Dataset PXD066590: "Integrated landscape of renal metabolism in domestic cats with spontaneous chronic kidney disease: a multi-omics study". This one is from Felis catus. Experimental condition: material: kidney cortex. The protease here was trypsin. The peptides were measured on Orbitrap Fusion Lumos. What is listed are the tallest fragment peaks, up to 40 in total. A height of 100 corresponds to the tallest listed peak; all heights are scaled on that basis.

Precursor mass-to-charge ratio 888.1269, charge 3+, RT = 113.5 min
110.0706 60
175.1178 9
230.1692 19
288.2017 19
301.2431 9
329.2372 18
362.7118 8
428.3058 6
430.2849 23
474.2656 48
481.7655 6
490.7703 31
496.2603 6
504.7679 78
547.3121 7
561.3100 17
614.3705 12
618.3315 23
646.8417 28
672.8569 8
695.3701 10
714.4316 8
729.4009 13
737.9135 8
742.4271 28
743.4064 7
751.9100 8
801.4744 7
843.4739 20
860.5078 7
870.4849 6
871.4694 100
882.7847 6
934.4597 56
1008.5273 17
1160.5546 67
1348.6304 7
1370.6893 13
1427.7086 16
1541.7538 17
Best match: (+229.16)-VTPSQEHLNGPLPEPFTN(+0.98)GEIR (0.98)
PTMs: a TMT 6/10/11-plex tag on the N-terminus and deamidation on N18; Molecular formula: C115[13C]4H185N30[15N]O38; Intensity explained: 84%; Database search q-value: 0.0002; Source protein: Na(+)/H(+) exchange regulatory cofactor NHE-RF (SLC9A3R1, A0ABI8AF27); Position in protein: 251-272; Species: Felis catus; Observed mass: 2661.359 Da
Interpreted peaks: 110.0706 = immonium H; 175.1178 = y1; 230.1692 = whole tag; 288.2017 = y2; 301.2431 = a1; 329.2372 = b1; 430.2849 = b2; 474.2656 = y4; 504.7679 = b7 2+; 561.3100 = b8 2+; 614.3705 = b4; 618.3315 = b9 2+; 646.8417 = b10 2+; 695.3701 = b11 2+; 714.4316 = a5; 742.4271 = b5; 751.9100 = b12 2+; 843.4739 = a6; 871.4694 = b6; 934.4597 = y8; 1008.5273 = b7; 1160.5546 = y10; 1370.6893 = y12; 1427.7086 = y13; 1541.7538 = y14